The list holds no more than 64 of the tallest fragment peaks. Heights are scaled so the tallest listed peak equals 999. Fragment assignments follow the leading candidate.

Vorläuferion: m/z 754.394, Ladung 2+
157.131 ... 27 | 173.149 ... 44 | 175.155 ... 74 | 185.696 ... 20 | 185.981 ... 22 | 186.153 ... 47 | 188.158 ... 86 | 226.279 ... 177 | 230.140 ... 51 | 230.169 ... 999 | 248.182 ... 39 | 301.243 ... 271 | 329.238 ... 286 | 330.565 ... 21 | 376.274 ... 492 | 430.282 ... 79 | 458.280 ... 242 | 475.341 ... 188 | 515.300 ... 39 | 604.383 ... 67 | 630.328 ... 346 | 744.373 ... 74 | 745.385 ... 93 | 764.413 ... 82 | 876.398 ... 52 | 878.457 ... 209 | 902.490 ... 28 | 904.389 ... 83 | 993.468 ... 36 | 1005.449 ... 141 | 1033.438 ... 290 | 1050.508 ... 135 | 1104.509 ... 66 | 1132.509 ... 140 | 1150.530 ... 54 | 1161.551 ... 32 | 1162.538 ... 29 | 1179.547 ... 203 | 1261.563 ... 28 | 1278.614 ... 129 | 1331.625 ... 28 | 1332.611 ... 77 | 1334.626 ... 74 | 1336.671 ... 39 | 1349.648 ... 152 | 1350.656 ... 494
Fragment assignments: 376.274 y1, 475.341 y2, 604.383 y3, 764.413 y4, 878.457 y5, 1050.508 y7, 1179.547 y8, 329.238 b1, 458.280 b2, 515.300 b3, 630.328 b4, 744.373 b5, 904.389 b6, 1033.438 b7, 1132.509 b8, 1161.551 y8-H2O, 301.243 a1, 430.282 a2, 1005.449 a7, 1104.509 a8, 745.385 precursor-H2O(2+), 230.169 cleaved tag
Peptide candidates:
1. (+229.16)-VEGDNC(+57.02)EVK(+229.16) (99%)
Mods: a TMT 6/10/11-plex tag on the N-terminus, carbamidomethylation on C6 and a TMT 6/10/11-plex tag on K9; Molecular formula: C57[13C]8H108N14[15N]2O22S; Theoretical neutral mass: 1506.7754 Da; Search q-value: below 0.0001; From protein: Cation-independent mannose-6-phosphate receptor (IGF2R, P11717); Organism: Homo sapiens; Observed mass: 1506.773 Da; Stretches of unproven order: none

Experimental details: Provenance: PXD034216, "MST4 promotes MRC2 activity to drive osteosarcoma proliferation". The sample derives from Homo sapiens. The study examines how the kinase MST4 drives osteosarcoma cell proliferation. SaOS-2 osteosarcoma cells overexpressing MST4 were compared with empty-vector control cells (three dish replicates each) by TMT-labelled quantitative proteomics, with follow-up PRM validation and siRNA knockdown of candidate proteins. Conditions of this sample: strain: SaOS-2; material: osteosarcoma cells; tmt mix: MST4 overexpression and empty vector control, three replicates each. The enzyme used for digestion was trypsin. Setup: Orbitrap Fusion, HCD.